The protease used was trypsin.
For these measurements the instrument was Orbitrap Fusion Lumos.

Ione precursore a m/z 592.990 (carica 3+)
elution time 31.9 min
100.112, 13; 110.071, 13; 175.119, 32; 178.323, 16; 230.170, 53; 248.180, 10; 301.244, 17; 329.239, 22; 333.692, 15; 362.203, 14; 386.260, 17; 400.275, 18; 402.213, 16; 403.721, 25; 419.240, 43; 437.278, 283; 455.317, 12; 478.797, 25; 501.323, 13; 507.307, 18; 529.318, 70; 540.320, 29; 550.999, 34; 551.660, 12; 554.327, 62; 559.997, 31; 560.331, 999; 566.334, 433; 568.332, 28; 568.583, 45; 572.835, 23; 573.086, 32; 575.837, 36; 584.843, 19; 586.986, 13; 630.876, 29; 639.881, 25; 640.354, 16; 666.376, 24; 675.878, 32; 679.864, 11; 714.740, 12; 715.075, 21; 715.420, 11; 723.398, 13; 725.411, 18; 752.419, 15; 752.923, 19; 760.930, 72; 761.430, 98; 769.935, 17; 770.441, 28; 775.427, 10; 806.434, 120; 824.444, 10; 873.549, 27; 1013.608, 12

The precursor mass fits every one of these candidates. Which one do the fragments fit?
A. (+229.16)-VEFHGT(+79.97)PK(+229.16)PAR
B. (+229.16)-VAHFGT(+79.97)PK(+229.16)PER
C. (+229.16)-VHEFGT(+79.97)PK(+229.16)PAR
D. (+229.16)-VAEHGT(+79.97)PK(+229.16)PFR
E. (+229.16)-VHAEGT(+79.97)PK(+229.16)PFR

D, i.e. (+229.16)-VAEHGT(+79.97)PK(+229.16)PFR.

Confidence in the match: confident, 99%
Peak assignments: 110.071 (imm(H)); 175.119 (y1); 230.170 (tag ion); 301.244 (a1); 329.239 (b1); 333.692 (b4++); 362.203 (b5++); 400.275 (b2); 402.213 (y3-NH3); 403.721 (b6-H3PO4++); 419.240 (y3); 437.278 (y5++); 455.317 (internal PK(+229.16)); 478.797 (y6-H3PO4++); 501.323 (a3); 507.307 (y7-H3PO4++); 529.318 (b3); 560.331 (precursor-H3PO4+++); 575.837 (y8-H3PO4++); 586.986 (precursor-H2O+++); 630.876 (b8-H3PO4++); 640.354 (y9-H3PO4++); 666.376 (b4); 675.878 (y10-H3PO4++); 679.864 (b8++); 723.398 (b5); 806.434 (b6-H3PO4); 873.549 (y5); 1013.608 (y7-H3PO4)